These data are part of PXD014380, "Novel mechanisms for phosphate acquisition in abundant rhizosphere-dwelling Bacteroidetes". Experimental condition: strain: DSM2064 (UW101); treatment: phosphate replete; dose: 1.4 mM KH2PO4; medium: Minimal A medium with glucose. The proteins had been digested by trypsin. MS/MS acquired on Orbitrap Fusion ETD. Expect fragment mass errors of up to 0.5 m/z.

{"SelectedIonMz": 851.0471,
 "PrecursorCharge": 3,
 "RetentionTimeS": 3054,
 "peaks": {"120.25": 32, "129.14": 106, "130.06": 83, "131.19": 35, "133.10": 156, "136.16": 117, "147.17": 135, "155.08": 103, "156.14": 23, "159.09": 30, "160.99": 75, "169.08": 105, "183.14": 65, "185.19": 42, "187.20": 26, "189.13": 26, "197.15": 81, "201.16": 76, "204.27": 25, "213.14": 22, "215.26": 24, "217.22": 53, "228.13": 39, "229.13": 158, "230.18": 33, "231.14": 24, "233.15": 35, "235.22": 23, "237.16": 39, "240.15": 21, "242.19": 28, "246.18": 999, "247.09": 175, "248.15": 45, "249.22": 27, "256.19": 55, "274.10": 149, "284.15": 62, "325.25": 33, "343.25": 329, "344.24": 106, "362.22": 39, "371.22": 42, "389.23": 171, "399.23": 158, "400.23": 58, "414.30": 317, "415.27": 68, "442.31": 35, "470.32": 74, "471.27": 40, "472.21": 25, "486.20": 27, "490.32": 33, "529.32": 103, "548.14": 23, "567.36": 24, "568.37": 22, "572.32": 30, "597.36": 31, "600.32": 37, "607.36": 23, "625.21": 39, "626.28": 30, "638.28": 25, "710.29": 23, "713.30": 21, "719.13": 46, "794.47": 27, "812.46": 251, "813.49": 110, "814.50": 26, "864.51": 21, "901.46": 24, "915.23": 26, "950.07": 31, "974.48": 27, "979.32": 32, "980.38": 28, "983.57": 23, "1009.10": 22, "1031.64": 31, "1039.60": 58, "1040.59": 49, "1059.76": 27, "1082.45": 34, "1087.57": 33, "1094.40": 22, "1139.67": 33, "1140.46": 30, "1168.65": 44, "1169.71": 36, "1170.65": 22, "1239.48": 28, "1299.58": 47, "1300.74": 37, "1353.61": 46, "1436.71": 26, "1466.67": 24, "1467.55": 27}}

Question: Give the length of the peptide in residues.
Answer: It has 22 residues.

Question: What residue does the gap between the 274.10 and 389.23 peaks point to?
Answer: The spacing of 115.13 matches aspartate (D), whose residue mass is 115.03.

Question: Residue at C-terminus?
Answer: Lysine [K].

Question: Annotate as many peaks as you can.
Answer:
147.17: y1+
246.18: y2+
343.25: y3+
414.30: y4+
529.32: y5+
812.46: y7+
1039.60: y10+
1168.65: y11+
1299.58: y12+
1436.71: y13+
950.07: y17++
1031.64: y18++
1139.67: y20++
274.10: b2+
389.23: b3+
490.32: b4+
129.14: y1-H2O+
229.13: y2-NH3+
325.25: y3-H2O+
794.47: y7-H2O+
133.10: a1+
120.25: imm. F
136.16: imm. Y
159.09: imm. W
415.27: y4+ iso1
813.49: y7+ iso1
1169.71: y11+ iso1
1300.74: y12+ iso1

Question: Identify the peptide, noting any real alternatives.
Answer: C(+57.02)LDTYADFEHMEGGIPWDAPVK - 99%

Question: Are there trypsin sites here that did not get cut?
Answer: No missed cleavages.